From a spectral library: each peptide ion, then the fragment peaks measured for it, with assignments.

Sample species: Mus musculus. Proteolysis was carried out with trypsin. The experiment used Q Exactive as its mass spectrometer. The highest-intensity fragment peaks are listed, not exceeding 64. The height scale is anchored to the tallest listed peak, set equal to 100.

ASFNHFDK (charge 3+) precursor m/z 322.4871
101.108 (I=6) Imm-K;
110.072 (I=100) Imm-H;
113.071 (I=7);
120.081 (I=71) Imm-F;
129.102 (I=66) y1-18;
130.086 (I=51) y1-17;
131.082 (I=15) a2;
136.076 (I=10);
138.066 (I=6);
143.118 (I=8);
147.113 (I=54) y1;
156.077 (I=4);
157.133 (I=7);
159.076 (I=13) b2;
175.119 (I=13);
183.149 (I=15);
195.088 (I=16);
207.113 (I=51) int SF-28;
211.144 (I=10);
214.119 (I=4);
217.098 (I=5) int SF-18;
235.109 (I=5) int SF;
252.109 (I=12) int NH;
255.643 (I=6);
262.141 (I=5) y2;
265.158 (I=60);
272.171 (I=5);
279.224 (I=11);
294.155 (I=7);
319.172 (I=19);
330.658 (I=6) y5(2+);
351.173 (I=21);
354.198 (I=7);
395.680 (I=7) y6-17(2+);
399.175 (I=10) int FNH;
404.189 (I=10) y6(2+);
409.207 (I=10) y3;
432.257 (I=21);
435.236 (I=5);
447.709 (I=15) y7(2+);
470.251 (I=22);
498.246 (I=16);
507.293 (I=21);
510.280 (I=8);
529.308 (I=18);
546.267 (I=7) y4;
625.302 (I=13);
643.283 (I=6) y5-17;
660.310 (I=14) y5
Confidence: 99%

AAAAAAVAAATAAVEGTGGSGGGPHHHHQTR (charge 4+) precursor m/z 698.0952
214.118 (I=69) b3;
240.134 (I=10);
242.150 (I=17) int AAV;
244.130 (I=9) int AAT;
257.161 (I=13) a4;
285.156 (I=60) b4;
297.155 (I=8);
311.172 (I=13);
313.186 (I=14) int AAAV;
315.167 (I=9) int AAAT;
328.197 (I=11) a5;
356.192 (I=39) b5;
384.224 (I=17);
386.202 (I=11);
427.228 (I=25) b6;
447.245 (I=13);
455.262 (I=21);
467.261 (I=9);
485.273 (I=8);
526.298 (I=22) b7;
538.299 (I=10);
541.285 (I=15) y4;
556.311 (I=9);
597.337 (I=14) b8;
610.794 (I=8) y11(2+);
627.351 (I=8);
654.309 (I=11) y12(2+);
668.375 (I=11) b9;
678.342 (I=20) y5;
680.372 (I=7);
682.819 (I=21) y13(2+);
711.330 (I=47) y14(2+);
762.354 (I=25);
769.409 (I=9);
781.355 (I=12) y16-18(2+);
790.365 (I=100) y16(2+);
815.403 (I=13) y6;
840.458 (I=9) b11;
845.881 (I=28) y17-18(2+);
854.886 (I=85) y17(2+);
895.914 (I=11) y18-17(2+);
904.420 (I=52) y18(2+);
930.934 (I=10) y19-18(2+);
939.939 (I=48) y19(2+);
975.456 (I=31) y20(2+);
1026.480 (I=35);
1062.000 (I=24);
1097.520 (I=18);
1133.040 (I=27)
Confidence: 99%

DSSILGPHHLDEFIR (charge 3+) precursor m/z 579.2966
120.081 (I=10) Imm-F;
129.102 (I=12);
130.050 (I=9);
136.076 (I=13);
147.113 (I=5);
155.118 (I=3);
157.061 (I=9);
157.133 (I=6);
173.129 (I=22) int SI-28;
175.071 (I=41) a2;
175.119 (I=14) y1;
185.056 (I=16) b2-18;
199.181 (I=8);
201.123 (I=12) int SI;
203.066 (I=18) b2;
235.118 (I=7) int PH;
244.093 (I=3);
254.078 (I=18);
272.087 (I=51) b3-18;
274.129 (I=7);
290.097 (I=15) b3;
292.139 (I=8) int GPH;
357.176 (I=7);
375.188 (I=3) a4;
377.231 (I=6);
385.172 (I=16) b4-18;
403.184 (I=6) b4;
405.223 (I=3) int LGPH;
435.272 (I=5) y3;
465.247 (I=11) y7(2+);
533.776 (I=28) y8(2+);
538.769 (I=3);
548.361 (I=9);
564.315 (I=13) y4;
582.302 (I=26) y9(2+);
593.295 (I=7);
610.813 (I=76) y10(2+);
658.350 (I=6) y11-18(2+);
667.354 (I=100) y11(2+);
679.341 (I=14) y5;
715.408 (I=8);
724.394 (I=19);
767.912 (I=36);
792.425 (I=24) y6;
810.932 (I=3) y14(2+);
929.484 (I=44) y7;
931.491 (I=3);
1066.530 (I=11);
1220.620 (I=3) y10
Confidence: 99%